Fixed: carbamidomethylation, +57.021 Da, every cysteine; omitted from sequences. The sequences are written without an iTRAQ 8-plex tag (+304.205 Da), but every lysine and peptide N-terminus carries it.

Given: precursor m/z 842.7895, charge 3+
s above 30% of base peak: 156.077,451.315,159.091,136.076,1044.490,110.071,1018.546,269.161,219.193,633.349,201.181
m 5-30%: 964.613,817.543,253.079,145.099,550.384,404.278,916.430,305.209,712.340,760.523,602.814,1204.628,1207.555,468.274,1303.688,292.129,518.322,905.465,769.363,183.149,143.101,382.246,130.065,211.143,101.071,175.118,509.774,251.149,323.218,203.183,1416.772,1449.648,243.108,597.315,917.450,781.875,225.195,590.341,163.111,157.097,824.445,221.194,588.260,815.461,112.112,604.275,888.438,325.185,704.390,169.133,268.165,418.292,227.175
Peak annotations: 451.315: y(1) | 136.076: Imm-Y | 1044.490: b(6) | 964.613: y(6) | 817.543: y(5) | 550.384: y(2) | 916.430: b(5) | 305.209: cleaved tag | 712.340: b(3) | 760.523: y(4) | 1207.555: b(7) | 468.274: b(1) | 769.363: b(4) | 101.071: Imm-Q | 1449.648: b(9) | 597.315: b(2) | 888.438: a(5) | 268.165: int(GPL)
Hits: {"YEDGFQYQNIFGPLVK": 0.99}
Mods: only the fixed ones | Chemical formula: C105[13C]14H176N26[15N]2O32 | Error: +2.0 ppm | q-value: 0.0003 | Source protein: DNA helicase (C7M84_016938, A0A423SLJ2) | Location: 134-149 | Species: Penaeus vannamei

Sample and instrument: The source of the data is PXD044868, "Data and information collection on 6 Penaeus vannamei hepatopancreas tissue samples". Material from Penaeus vannamei was analysed. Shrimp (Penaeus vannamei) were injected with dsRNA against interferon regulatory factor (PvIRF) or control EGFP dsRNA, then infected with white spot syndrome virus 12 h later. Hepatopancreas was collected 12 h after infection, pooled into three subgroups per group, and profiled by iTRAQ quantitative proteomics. The sample: material: hepatopancreas; treatment: white spot syndrome virus infection; time: 12 h post infection. The peptides result from digestion with trypsin. Tandem mass spectra were obtained on Q Exactive HF.